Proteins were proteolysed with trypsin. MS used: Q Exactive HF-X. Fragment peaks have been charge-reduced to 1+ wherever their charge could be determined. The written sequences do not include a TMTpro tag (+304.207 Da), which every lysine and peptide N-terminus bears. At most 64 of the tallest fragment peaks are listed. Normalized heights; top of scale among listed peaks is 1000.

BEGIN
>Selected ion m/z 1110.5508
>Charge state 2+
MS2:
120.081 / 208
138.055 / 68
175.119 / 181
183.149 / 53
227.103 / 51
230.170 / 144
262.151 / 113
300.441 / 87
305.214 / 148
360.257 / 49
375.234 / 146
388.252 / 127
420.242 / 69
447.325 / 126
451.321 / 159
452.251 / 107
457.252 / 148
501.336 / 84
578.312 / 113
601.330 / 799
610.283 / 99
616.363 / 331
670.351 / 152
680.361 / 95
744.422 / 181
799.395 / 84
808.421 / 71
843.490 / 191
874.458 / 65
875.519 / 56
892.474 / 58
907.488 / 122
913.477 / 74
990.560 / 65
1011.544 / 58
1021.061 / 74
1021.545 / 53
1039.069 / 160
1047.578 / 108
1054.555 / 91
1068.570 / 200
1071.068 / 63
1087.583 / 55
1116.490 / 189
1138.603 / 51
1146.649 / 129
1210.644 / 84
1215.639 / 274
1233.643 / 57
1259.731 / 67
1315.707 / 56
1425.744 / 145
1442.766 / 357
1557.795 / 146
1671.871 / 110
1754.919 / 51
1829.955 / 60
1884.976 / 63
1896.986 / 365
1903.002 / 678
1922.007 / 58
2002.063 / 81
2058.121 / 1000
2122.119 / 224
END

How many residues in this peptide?
Peptide length = 16 residues.

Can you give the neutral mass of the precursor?
Taking the proton mass 1.00728 off the m/z and then multiplying by 2 gives 2219.087 Da.

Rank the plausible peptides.
M(ox)IDQVFGVLES(ph)PELSR
Chance of being right: 0.99

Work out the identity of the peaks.
120.081 is imm(F), 175.119 is y1, 262.151 is y2, 305.214 is whole tag, 375.234 is y3, 452.251 is b1, 501.336 is b2-64, 601.330 is y5, 616.363 is b3-64, 670.351 is y6-98, 680.361 is b3, 744.422 is b4-64, 799.395 is y7-98, 808.421 is b4, 843.490 is b5-64, 907.488 is b5, 990.560 is b6-64, 1011.544 is y9-98, 1047.578 is b7-64, 1054.555 is b6, 1068.570 is y10-98, 1146.649 is b8-64, 1210.644 is b8, 1215.639 is y11-98, 1259.731 is b9-64, 1442.766 is y13-98, 1557.795 is y14-98

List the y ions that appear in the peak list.
y1, y2, y3 and y5.

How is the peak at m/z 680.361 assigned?
mz=680.361; ion=b3; description=the first 3 residues (MID), charge 1+